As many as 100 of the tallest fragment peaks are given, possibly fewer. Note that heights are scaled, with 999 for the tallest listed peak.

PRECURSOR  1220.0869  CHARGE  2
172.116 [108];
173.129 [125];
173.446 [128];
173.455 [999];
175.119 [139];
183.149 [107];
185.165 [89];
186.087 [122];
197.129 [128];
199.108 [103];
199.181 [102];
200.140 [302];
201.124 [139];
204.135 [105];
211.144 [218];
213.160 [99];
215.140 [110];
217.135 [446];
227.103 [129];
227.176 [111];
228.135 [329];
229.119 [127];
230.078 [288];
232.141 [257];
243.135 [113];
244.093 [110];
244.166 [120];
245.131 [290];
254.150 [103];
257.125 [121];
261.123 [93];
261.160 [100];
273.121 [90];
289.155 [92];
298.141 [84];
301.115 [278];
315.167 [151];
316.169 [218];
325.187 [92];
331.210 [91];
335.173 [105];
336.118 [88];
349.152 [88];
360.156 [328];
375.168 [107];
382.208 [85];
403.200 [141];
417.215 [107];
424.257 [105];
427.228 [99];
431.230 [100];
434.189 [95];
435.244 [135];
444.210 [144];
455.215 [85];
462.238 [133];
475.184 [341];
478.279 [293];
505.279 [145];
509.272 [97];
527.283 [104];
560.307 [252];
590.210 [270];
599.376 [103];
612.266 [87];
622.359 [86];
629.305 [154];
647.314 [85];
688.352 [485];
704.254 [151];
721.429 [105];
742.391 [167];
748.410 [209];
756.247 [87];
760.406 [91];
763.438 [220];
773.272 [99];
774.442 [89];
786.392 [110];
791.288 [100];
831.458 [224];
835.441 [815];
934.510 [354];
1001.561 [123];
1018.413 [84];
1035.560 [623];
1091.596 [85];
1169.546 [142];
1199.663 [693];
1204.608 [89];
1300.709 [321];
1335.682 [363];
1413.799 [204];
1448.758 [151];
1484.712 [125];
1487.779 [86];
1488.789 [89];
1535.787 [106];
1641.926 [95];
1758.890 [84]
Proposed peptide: SIPFDDDNSLNWTVSGNVFVGR (firm)
Modified residues: none | Molecular formula: C108H159N29O36 | Monoisotopic mass: 2438.1503 Da | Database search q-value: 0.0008 | Protein match: Autotransporter beta-domain protein (HMPREF0397_0697, D5RBW2) | Location: 2012-2033 | Protein's organism: Fusobacterium nucleatum | Order not shown by the fragments: S1-I2, P3-N8, N11-W12, G16-V18
Explained peaks: 835.441 is y8; 1035.560 is y10; 1335.682 is y12; 934.510 is y9; 475.184 is PFDD internal; 360.156 is PFD internal; 478.279 is y4; 590.210 is PFDDD internal; 232.141 is y2; 748.410 is y7; 1448.758 is y13; 315.167 is NSL internal; 704.254 is PFDDDN internal; 201.124 is b2; 175.119 is y1; 173.129 is a2; 1535.787 is y14; 331.210 is y3; 1204.608 is y11-17

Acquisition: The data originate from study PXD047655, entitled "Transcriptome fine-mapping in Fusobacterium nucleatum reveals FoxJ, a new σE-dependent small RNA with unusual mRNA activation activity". The biological material was derived from Fusobacterium nucleatum subsp. nucleatum ATCC 23726. Sample details: strain: ATCC 23726; material: cells; genome: NZ_CP028109.1. Protease: trypsin. The peptide ions were fragmented by HCD; the mass spectrometer was Orbitrap Fusion.